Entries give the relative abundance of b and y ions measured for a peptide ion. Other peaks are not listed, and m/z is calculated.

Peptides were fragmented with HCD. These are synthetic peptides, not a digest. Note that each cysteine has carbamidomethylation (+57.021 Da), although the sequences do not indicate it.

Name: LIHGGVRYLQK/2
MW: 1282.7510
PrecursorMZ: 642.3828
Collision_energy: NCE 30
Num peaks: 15
147.113 8 y1
227.175 2 b2
275.171 3 y2
364.234 14 b3
388.255 1 y3
505.301 1 b9++
529.299 100 y9++
551.319 1 y4
569.330 8 b10++
585.841 10 y10++
863.510 5 y7
920.531 30 y8
1009.594 4 b9
1057.590 13 y9
1137.653 3 b10

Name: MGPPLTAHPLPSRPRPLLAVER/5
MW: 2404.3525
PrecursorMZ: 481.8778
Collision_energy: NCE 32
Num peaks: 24
175.119 15 y1
189.069 8 b2
286.122 4 b3
304.162 1 y2
403.230 2 y3
464.281 7 y12+++
501.975 3 y13+++
525.825 4 y9++
534.326 75 y14+++
580.013 16 y15+++
587.351 2 y5
603.692 6 y16+++
607.010 1 b17+++
637.374 10 y17+++
675.069 3 y18+++
695.917 9 y12++
700.435 1 y6
701.407 100 b20+++
707.420 17 y19+++
752.460 1 y13++
797.488 4 y7
800.986 22 y14++
869.515 4 y15++
905.034 1 y16++

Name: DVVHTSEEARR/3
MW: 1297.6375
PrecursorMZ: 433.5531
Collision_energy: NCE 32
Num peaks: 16
175.119 57 y1
201.632 36 y3++
215.103 43 b2
266.154 12 y4++
330.675 3 y5++
331.220 2 y2
374.191 19 y6++
402.257 7 y3
424.715 100 y7++
451.230 2 b4
493.244 96 y8++
531.300 7 y4
542.778 63 y9++
660.342 3 y5
747.374 12 y6
848.422 15 y7

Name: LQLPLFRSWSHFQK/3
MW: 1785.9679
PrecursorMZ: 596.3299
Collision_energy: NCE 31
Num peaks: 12
147.113 7 y1
242.150 63 b2
275.171 4 y2
355.234 7 b3
422.240 7 y3
559.299 3 y4
611.809 1 y9++
646.331 2 y5
668.352 2 y10++
716.878 100 y11++
773.420 84 y12++
837.449 16 y13++

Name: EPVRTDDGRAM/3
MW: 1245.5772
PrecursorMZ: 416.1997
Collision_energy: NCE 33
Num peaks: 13
150.058 5 y1
221.095 4 y2
275.126 2 y5++
292.164 2 b5++
377.197 2 y3
383.163 2 y7++
434.218 57 y4
461.214 100 y8++
510.748 26 y9++
549.245 60 y5
559.275 6 y10++
664.272 12 y6
765.320 8 y7

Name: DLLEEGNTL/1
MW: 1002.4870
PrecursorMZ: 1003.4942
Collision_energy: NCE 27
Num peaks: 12
229.118 84 b2
233.150 12 y2
342.202 100 b3
347.193 8 y3
471.245 94 b4
533.257 40 y5
600.288 59 b5
657.309 46 b6
662.299 30 y6
771.352 26 b7
775.383 14 y7
872.400 75 b8

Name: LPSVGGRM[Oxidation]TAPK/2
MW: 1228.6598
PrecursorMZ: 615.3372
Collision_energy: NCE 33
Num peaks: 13
147.113 41 y1
211.144 10 b2
244.166 64 y2
298.176 11 b3
315.203 8 y3
466.753 7 y9++
493.758 7 b10++
510.269 10 y10++
558.795 100 y11++
776.408 12 y7
833.430 22 y8
986.509 33 b10
1019.530 25 y10

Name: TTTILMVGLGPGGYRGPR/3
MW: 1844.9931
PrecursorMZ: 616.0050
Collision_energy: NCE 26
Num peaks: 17
175.119 2 y1
203.103 12 b2
272.172 2 y2
304.150 4 b3
417.234 6 b4
430.230 7 y8++
458.741 17 y9++
515.283 9 y10++
530.318 2 b5
543.794 53 y11++
593.328 41 y12++
658.848 76 y13++
661.359 2 b6
715.390 100 y14++
771.932 28 y15++
822.456 67 y16++
872.980 2 y17++

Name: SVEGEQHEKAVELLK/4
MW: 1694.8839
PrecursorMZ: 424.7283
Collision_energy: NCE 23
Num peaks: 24
147.113 12 y1
187.108 46 b2
260.197 3 y2
301.200 1 y5++
316.150 2 b3
336.718 1 y6++
356.213 1 y9+++
373.281 4 y3
398.900 2 y10+++
400.766 4 y7++
441.914 2 y11+++
460.921 48 y12+++
465.287 4 y8++
502.324 9 y4
503.935 100 y13+++
533.816 11 y9++
536.958 13 y14+++
597.846 4 y10++
601.392 5 y5
662.367 5 y11++
672.429 7 y6
690.878 22 y12++
755.399 5 y13++
800.524 2 y7

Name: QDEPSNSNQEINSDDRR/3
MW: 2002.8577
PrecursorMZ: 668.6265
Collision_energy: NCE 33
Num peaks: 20
166.114 16 y2++
175.119 12 y1
223.627 14 y3++
244.093 15 b2
324.657 2 y5++
331.220 20 y2
373.135 11 b3
381.678 4 y6++
438.220 7 y7++
446.247 12 y3
502.741 2 y8++
566.771 3 y9++
623.792 9 y10++
667.308 24 y11++
724.330 24 y12++
762.349 2 y6
767.846 38 y13++
816.372 100 y14++
880.893 19 y15++
938.407 12 y16++

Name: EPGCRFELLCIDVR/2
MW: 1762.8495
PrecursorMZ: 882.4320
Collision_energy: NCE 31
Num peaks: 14
175.119 11 y1
274.187 100 y2
389.214 2 y3
600.256 2 b5
662.329 3 y5
769.384 2 y12++
775.413 2 y6
817.911 72 y13++
876.367 2 b7
888.497 4 y7
1017.540 2 y8
1102.535 2 b9
1164.608 5 y9
1490.677 29 b12

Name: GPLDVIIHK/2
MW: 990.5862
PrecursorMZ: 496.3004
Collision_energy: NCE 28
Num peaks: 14
147.113 36 y1
155.081 73 b2
268.166 24 b3
284.172 32 y2
383.193 24 b4
397.256 20 y3
467.790 35 y8++
482.261 15 b5
510.340 35 y4
595.345 7 b6
609.408 27 y5
724.435 100 y6
837.519 56 y7
845.488 13 b8

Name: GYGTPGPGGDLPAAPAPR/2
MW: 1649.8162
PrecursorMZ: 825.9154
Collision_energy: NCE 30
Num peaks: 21
175.119 1 y1
221.092 8 b2
272.172 2 y2
278.114 6 b3
379.161 6 b4
440.262 15 y4
511.299 4 y5
559.801 19 y12++
582.336 2 y6
588.312 8 y13++
636.838 100 y14++
679.389 38 y7
687.362 6 y15++
792.473 20 y8
907.500 4 y9
964.521 6 y10
972.442 1 b11
1021.543 6 y11
1118.595 16 y12
1175.617 13 y13
1272.670 38 y14